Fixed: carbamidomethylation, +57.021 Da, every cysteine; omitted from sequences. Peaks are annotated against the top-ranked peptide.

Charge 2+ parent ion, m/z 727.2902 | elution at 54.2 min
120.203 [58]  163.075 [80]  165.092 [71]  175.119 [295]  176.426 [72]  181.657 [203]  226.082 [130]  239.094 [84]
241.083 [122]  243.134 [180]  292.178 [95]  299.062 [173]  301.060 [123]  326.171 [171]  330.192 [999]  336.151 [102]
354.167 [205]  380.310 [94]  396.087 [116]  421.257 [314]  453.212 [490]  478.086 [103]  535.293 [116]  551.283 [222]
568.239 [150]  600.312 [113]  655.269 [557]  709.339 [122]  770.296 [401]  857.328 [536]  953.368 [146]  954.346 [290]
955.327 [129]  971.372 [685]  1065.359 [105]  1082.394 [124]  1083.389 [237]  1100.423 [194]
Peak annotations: y1 = 175.119; y3 = 453.212; y4 = 568.239; y5 = 655.269; y6 = 770.296; y7 = 857.328; y8 = 971.372; y9 = 1100.423; b2 = 241.083; b3 = 354.167; y8-H2O = 953.368; y8-NH3 = 954.346; y9-H2O = 1082.394; y9-NH3 = 1083.389; a3 = 326.171; int EI = 243.134
Candidate: (-17.03)-QEIENSDSDYDR (0.99)
Mods: cyclisation to pyroglutamate on the N-terminus; Molecular formula: C58H84N16O28; Precursor error: +1.2 ppm; Share of listed intensity explained: 57%; Protein match: Chaperonin GroEL 2 (groEL2, P9WPE7); Protein positions: 349-360; Order taken from the database: Q1-E2, Y10-D11

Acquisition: In terms of species, the sample is from Mycobacterium tuberculosis H37Rv. Protease used: trypsin. Analysis was carried out on Orbitrap Eclipse.